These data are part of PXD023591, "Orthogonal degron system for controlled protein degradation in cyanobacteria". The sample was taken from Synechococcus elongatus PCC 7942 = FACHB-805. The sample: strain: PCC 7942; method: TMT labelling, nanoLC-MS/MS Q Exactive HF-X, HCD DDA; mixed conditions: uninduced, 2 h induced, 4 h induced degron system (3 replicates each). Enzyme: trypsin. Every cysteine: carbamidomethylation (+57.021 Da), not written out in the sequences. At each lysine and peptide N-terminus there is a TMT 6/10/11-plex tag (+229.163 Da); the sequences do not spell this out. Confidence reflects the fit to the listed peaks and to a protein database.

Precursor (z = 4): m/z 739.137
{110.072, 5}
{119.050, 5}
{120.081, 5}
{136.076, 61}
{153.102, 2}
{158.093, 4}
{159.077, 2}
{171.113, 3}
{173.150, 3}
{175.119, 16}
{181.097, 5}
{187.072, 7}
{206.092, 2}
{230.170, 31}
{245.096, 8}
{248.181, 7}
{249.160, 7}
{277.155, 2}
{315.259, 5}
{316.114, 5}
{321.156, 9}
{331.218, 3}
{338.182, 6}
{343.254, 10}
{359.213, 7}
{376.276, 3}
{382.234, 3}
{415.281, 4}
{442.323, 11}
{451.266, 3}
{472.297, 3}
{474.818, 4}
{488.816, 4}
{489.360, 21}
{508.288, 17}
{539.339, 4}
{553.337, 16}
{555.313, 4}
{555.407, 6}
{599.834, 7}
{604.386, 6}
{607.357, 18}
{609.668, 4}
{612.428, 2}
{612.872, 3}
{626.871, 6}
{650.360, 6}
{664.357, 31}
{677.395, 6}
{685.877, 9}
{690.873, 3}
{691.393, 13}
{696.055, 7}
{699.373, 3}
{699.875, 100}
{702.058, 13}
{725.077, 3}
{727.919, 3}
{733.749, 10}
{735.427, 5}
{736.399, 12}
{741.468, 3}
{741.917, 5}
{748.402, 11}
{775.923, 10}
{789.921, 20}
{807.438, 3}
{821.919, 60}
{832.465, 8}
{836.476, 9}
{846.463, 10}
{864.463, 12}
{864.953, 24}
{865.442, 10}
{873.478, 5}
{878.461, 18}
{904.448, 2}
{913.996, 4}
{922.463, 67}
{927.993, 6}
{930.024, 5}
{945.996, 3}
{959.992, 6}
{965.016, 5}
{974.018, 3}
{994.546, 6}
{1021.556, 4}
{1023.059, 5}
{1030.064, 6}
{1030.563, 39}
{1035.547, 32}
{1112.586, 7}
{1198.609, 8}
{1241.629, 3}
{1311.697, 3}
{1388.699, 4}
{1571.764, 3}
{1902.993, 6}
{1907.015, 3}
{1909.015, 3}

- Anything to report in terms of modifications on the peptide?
  Yes. Modification(s): oxidation on M13.

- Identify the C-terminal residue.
  Residue: arginine (R).

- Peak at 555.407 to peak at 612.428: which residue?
  Observed 57.021, residue mass 57.021, matched to glycine (G).

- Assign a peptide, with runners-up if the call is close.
  IVIGEGERDEAPM[Oxidation]LYIGEEVGIYR, 0.99

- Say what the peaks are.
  {"699.875": "b_11 2+", "922.463": "y_8", "136.076": "immonium Y", "821.919": "b_13 2+", "1035.547": "y_9", "230.170": "intact tag", "664.357": "b_10 2+", "607.357": "y_5", "878.461": "b_14 2+", "508.288": "y_4", "175.119": "y_1", "736.399": "y_6", "748.402": "b_12 2+", "442.323": "b_2", "865.442": "y_7", "343.254": "b_1", "321.156": "y_2-NH3", "1198.609": "y_10", "245.096": "internal PM[Oxidation]", "249.160": "internal LY-CO", "599.834": "b_9 2+", "187.072": "internal GE", "338.182": "y_2", "555.407": "b_3", "959.992": "b_15 2+", "316.114": "internal EGE", "315.259": "a_1", "158.093": "y_1-NH3", "1311.697": "y_11", "171.113": "internal IG", "451.266": "y_3", "741.468": "b_5", "690.873": "b_11-H2O 2+", "159.077": "internal GE-CO", "277.155": "internal LY", "612.428": "b_4", "904.448": "y_8-H2O"}
Probably co-isolated: EIKFEFETMDKL/3 at m/z 739.75, with b_2 472.297, y_2 489.360, y_3 604.386, y_4 735.427, y_5 836.476, y_7 1112.586, y_8 1241.629, y_9 1388.699